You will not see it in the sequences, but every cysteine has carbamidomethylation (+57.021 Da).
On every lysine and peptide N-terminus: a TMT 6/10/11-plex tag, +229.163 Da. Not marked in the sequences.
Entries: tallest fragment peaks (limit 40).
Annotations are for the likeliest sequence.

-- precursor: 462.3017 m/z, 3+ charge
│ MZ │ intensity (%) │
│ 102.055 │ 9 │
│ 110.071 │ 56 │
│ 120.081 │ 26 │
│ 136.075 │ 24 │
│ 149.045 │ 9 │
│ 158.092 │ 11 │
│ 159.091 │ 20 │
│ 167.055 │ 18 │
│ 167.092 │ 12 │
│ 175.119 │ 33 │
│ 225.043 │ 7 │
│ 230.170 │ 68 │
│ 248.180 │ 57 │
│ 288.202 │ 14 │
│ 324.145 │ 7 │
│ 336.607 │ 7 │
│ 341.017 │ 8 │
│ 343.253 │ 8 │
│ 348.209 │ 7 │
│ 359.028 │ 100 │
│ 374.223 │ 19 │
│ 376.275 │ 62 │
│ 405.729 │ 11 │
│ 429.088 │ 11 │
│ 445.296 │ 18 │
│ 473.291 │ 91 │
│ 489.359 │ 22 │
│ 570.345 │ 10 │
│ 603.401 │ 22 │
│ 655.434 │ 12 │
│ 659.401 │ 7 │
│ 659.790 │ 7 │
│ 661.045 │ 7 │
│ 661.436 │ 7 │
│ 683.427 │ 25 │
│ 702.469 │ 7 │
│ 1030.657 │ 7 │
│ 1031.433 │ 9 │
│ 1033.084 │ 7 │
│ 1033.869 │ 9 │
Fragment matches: 230.170 is intact tag | 374.223 is b2+ | 376.275 is y1+ | 445.296 is a3+ | 473.291 is b3+ | 489.359 is y2+ | 570.345 is b4+ | 603.401 is y3+ | 655.434 is a5+ | 683.427 is b5+ | 702.469 is y4+
Best hit: GSVPIVNLK
Certainty: 0.99
Other contenders: none in contention
Calculated mass: 1383.8855 Da
Source protein: Collagen alpha-1(XVIII) chain (Col18a1, P39061)
Protein positions: 1657-1665
Protein's organism: Mus musculus

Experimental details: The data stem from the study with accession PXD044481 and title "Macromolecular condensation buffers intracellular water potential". Sample species: Mus musculus. Sample conditions: material: primary lung fibroblasts; tmt channels: control, hypoosmotic, hyperosmotic, low temperature, high temperature (duplicates) mixed in one run. Enzyme used for proteolysis: trypsin. Acquisition details: instrument Q Exactive, fragmentation HCD.